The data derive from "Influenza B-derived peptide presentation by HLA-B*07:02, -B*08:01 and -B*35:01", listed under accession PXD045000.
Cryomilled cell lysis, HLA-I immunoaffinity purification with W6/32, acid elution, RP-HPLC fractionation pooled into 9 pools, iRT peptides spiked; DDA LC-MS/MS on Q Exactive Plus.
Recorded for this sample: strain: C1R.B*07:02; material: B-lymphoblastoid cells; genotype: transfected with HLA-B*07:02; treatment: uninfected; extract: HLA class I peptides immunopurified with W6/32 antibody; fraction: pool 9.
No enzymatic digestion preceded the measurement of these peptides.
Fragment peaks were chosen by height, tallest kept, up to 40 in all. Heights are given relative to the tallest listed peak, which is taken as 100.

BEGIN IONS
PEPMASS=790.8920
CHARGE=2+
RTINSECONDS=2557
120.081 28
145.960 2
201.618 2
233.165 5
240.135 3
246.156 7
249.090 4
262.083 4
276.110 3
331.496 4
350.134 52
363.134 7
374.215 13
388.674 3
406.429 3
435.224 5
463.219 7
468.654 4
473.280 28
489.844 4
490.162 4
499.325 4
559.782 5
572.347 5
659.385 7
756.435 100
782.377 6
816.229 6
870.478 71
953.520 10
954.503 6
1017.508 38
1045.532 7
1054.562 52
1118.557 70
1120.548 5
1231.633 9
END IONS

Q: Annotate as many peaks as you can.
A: y2 +RA = 246.156 | y3 +Q = 374.215 | y4 +V = 473.280 | y5 +V = 572.347 | y6 +S = 659.385 | y7 +P = 756.435 | y8 +N = 870.478 | y9 +M[Oxidation] = 1017.508 | y10 +T = 1118.557 | y10^2 = 559.782 | y11 +I = 1231.633 | b3 +SDF = 350.134 | b4 +I = 463.219 | y9-64 = 953.520 | y10-64 = 1054.562 | a4 = 435.224 | precursor-17^2 = 782.377 | int(TM[Oxidation]) = 249.090 | int(M[Oxidation]N) = 262.083 | int(TM[Oxidation]N) = 363.134 | immonium F = 120.081

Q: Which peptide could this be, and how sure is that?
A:
- SDFITM[Oxidation]NPSVVQRA: high

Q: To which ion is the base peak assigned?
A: The ion y7 gives the peak at m/z 756.435; it corresponds to the last 7 residues (PSVVQRA), charge 1+.